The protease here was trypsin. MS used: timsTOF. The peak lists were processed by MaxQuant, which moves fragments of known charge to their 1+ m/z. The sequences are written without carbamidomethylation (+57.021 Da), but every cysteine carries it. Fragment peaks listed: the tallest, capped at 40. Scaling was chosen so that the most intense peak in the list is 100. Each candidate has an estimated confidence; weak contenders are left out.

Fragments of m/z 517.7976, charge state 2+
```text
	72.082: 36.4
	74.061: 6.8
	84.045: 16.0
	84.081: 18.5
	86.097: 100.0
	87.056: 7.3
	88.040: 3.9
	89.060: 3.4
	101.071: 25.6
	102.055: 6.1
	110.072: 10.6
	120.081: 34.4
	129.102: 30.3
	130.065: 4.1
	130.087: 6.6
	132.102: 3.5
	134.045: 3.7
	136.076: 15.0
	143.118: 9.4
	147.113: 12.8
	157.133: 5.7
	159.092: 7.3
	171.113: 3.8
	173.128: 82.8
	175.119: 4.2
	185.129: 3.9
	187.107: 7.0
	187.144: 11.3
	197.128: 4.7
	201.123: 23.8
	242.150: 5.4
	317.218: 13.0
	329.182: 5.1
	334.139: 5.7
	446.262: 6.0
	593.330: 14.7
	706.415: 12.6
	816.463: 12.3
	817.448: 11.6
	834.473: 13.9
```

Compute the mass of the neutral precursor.
Using (m/z − 1.00728) × 2, the mass is 1033.581 Da.

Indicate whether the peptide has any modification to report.
No modification to report.

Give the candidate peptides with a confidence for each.
SLQLFEGLK
ID confidence: confident, 99%

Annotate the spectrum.
84.045: immonium E-18, 84.081: immonium K-17, 86.097: immonium L/I, 101.071: immonium Q, 102.055: immonium E, 120.081: immonium F, 129.102: y1-18, 130.087: y1-17, 143.118: internal-GL-28, 147.113: y1, 171.113: internal-GL, 173.128: a2, 201.123: b2, 242.150: internal-LQ, 317.218: y3, 329.182: b3, 334.139: internal-FEG, 446.262: y4, 593.330: y5, 706.415: y6, 816.463: y7-18, 817.448: y7-17, 834.473: y7

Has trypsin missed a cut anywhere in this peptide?
Zero missed sites.

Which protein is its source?
Branched-chain-amino-acid aminotransferase, mitochondrial (Bcat2, O35855), residues 99 to 107 (not unique: other genes encoding it, 1).